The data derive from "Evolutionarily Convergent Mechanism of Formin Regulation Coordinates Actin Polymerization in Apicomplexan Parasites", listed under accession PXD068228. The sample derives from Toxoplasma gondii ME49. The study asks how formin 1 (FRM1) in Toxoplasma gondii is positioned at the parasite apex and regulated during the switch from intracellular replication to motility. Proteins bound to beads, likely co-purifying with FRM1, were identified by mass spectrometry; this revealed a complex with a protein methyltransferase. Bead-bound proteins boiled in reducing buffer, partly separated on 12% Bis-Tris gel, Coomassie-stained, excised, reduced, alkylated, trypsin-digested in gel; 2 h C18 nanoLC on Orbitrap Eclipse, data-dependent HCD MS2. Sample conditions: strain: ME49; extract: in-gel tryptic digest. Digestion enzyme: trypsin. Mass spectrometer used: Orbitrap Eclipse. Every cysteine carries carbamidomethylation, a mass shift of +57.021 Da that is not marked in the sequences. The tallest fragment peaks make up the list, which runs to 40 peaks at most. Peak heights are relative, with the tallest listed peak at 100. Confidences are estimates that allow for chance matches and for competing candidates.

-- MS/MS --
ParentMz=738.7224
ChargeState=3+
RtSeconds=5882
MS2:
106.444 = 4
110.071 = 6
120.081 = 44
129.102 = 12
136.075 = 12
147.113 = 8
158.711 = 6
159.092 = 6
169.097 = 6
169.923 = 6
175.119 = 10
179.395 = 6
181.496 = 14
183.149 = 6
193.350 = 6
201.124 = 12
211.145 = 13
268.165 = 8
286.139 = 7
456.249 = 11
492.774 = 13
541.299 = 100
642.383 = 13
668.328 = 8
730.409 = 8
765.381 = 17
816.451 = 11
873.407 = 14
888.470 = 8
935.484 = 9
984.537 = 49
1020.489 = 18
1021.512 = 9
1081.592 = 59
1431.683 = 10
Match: LGDAVLSGCFLPPASSPLDVAK (90%)
Modifications: only the fixed ones; Calculated monoisotopic mass: 2213.1402 Da; Precursor error: +2.3 ppm; Share of listed intensity explained: 72%; Backbone bonds with an ion: 9 of 21; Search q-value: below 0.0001; From protein: WD domain, G-beta repeat-containing protein (TGME49_315140, A0A125YYT5); Protein positions: 1210-1231; Observed mass: 2213.145 Da
Peak assignments:
147.11 y1
642.38 y6
816.45 y8
984.54 y10
492.77 y10^2+
1081.59 y11
541.30 y11^2+
286.14 b3
456.25 b5
873.41 b9
1020.49 b10
129.10 y1-H2O
201.12 y2-NH3
169.10 internal-PA
183.15 internal-LP-CO
211.15 internal-LP
120.08 immonium F